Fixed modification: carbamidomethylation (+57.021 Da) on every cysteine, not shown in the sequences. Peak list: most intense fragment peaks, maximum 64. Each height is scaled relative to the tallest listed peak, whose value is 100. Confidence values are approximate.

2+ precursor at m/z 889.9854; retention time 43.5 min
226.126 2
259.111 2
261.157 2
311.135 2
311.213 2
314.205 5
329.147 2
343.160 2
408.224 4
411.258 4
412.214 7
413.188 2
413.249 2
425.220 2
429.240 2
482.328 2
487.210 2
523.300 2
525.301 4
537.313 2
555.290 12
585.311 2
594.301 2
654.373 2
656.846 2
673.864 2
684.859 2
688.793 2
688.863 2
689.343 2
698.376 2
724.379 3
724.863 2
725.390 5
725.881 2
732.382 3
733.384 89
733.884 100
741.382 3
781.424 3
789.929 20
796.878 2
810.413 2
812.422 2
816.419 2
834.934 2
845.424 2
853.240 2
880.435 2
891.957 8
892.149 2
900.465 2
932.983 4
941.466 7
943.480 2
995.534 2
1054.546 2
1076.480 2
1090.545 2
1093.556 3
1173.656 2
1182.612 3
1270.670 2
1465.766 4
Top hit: SIIPVSQLEASVFFNK
Est. probability: 99%
Alternatives: -
Modifications: none
Elemental formula: C83H131N19O24
Precursor error: -2.9 ppm
Explained intensity: 74%
Cleavages seen: 11 of 15
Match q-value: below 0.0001
Precursor neutral mass: 1777.956 Da
Residues the ladder does not order: S1-I2, V5-S6, S11-V12, N15-K16
Ions assigned:
* 261.157 = y2
* 408.224 = y3
* 555.290 = y4
* 741.382 = y6
* 812.422 = y7
* 941.466 = y8
* 1054.546 = y9
* 1182.612 = y10
* 684.859 = y12²⁺
* 1465.766 = y13
* 733.384 = y13²⁺
* 789.929 = y14²⁺
* 314.205 = b3
* 411.258 = b4
* 724.863 = y13-NH3²⁺
* 781.424 = y14-NH3²⁺
* 412.214 = int(PVSQ)
* 525.301 = int(PVSQL)
* 733.884 = y13²⁺ isotope

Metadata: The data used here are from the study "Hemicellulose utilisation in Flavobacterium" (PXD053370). organism=Flavobacterium sp. F52. Digestion was done with trypsin. The data come from Orbitrap Fusion.